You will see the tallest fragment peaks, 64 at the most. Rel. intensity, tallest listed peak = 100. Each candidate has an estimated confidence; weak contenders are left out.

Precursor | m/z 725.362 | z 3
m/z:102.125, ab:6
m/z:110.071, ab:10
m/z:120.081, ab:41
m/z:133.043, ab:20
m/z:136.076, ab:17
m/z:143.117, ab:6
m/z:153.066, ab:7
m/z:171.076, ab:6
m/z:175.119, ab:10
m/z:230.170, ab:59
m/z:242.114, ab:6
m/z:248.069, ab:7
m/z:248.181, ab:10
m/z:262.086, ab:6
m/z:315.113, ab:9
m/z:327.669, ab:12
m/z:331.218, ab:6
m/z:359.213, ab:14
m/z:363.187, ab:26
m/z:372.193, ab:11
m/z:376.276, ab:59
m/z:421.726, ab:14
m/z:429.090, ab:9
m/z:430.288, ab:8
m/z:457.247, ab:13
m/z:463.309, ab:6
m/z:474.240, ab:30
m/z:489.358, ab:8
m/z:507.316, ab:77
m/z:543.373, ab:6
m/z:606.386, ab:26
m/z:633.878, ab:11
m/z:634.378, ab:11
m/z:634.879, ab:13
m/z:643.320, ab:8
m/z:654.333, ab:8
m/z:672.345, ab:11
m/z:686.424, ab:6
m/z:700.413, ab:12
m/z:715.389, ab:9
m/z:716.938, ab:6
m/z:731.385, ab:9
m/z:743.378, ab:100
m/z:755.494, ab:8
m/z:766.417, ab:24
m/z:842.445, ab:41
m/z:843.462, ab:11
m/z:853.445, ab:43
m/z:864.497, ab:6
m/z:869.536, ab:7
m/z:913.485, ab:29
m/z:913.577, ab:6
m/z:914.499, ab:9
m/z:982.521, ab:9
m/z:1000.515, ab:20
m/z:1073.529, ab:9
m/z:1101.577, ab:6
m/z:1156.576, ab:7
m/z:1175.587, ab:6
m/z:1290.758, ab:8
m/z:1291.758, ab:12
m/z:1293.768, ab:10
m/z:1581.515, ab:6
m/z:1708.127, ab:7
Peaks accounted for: 376.276 -> y1 +K(tmt); 507.316 -> y2 +M; 606.386 -> y3 +V; 766.417 -> y4 +C(cam); 853.445 -> y5 +S; 1000.515 -> y6 +F; 359.213 -> b1 +(tmt)-E; 474.240 -> b2 +D; 672.345 -> b4 +PT; 743.378 -> b5 +A; 842.445 -> b6 +V; 913.485 -> b7 +A; 654.333 -> b4-H2O; 331.218 -> a1; 248.069 -> SC(cam) internal; 262.086 -> C(cam)T internal; 120.081 -> Imm-F; 133.043 -> Imm-C(cam); 230.170 -> tag ion
Peptide: (tmt)-EDPTAVAC(cam)TFSC(cam)VMK(tmt)
Estimated confidence: 0.99
Modified residues: a TMT 6/10/11-plex tag on the N-terminus, carbamidomethylation on C8, carbamidomethylation on C12 and a TMT 6/10/11-plex tag on K15
Chemical formula: C87[13C]8H154N20[15N]2O29S3
Protein's organism: Rattus norvegicus

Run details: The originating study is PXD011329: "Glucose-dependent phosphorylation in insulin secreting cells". Organism: Rattus norvegicus. Digestion of the proteins employed trypsin. What were the spectra measured on? LTQ Orbitrap Elite.